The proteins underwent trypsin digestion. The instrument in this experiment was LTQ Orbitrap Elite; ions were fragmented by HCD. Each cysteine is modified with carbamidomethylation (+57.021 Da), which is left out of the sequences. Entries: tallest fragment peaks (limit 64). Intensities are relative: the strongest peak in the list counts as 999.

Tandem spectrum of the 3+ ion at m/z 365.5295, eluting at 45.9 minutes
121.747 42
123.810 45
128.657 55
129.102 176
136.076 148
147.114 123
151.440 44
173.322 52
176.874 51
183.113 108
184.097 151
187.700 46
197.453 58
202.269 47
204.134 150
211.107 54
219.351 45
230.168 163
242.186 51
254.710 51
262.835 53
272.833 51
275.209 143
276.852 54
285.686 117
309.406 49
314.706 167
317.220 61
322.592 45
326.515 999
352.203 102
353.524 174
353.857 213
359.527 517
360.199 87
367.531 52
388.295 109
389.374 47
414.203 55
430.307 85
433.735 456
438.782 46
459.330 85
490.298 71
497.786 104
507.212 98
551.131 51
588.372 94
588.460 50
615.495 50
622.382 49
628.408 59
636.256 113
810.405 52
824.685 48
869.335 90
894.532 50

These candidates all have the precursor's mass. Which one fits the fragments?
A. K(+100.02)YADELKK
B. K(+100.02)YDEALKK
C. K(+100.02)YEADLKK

B; K(+100.02)YDEALKK. Count the b and y ions that match: 5 for A, 10 for B and 5 for C.

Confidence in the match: 99%
Peak labels:
147.11 y1
275.21 y2
388.30 y3
459.33 y4
230.17 y4^2
588.37 y5
352.20 y6^2
433.74 y7^2
507.21 b3
636.26 b4
129.10 y1-H2O
285.69 y5-H2O^2
359.53 precursor-H2O^3
136.08 Imm-Y